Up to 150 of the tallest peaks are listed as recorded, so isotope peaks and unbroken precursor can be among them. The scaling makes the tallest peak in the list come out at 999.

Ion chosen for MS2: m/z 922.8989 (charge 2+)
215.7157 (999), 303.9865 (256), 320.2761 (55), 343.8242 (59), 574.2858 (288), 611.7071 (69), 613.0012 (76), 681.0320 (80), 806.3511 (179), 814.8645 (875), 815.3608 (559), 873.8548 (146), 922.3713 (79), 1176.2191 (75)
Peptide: TDPGTQENGNEQPQSDK (60%)
Annotated peaks: 574.2858 is y5, 806.3511 is y15-NH3++, 814.8645 is y15++, 815.3608 is y15++ 13C

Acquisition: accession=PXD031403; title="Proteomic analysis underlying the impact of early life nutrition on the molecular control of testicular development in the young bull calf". Organism: Bos taurus. The sample: material: testes parenchyma. The digest was prepared with trypsin. Fragmentation: HCD; instrument: Q Exactive.